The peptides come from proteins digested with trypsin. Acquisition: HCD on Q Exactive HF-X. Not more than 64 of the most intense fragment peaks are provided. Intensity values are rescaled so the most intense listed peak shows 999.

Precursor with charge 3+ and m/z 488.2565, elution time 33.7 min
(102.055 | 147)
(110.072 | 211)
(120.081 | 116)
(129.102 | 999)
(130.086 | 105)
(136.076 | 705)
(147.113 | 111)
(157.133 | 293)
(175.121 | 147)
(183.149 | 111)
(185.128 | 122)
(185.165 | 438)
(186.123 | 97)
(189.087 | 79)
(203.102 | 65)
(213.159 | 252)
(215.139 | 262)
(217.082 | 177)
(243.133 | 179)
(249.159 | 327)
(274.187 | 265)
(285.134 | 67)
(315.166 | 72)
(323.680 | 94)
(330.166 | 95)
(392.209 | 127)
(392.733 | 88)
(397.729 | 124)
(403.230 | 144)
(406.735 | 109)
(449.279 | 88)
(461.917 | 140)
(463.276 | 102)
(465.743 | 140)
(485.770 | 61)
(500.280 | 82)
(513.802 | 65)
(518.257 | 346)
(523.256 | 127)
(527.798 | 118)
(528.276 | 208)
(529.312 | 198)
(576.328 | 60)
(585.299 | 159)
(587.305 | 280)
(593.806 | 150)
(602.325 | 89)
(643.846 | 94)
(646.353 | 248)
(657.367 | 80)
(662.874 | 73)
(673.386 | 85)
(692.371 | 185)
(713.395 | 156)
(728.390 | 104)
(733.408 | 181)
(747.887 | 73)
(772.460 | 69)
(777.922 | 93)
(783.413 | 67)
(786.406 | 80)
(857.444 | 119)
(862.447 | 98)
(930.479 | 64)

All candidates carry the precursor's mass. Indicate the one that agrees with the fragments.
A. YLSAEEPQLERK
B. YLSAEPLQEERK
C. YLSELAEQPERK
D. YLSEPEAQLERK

Option C.

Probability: 99%
Matched peaks:
mz,ion
102.055,imm(E)
129.102,y1-18
130.086,y1-17
136.076,imm(Y)
147.113,y1
249.159,a2
330.166,internal-LSE
485.770,y8^2+
529.312,y4
585.299,y10-17^2+
593.806,y10^2+
657.367,y5
786.406,y6
857.444,y7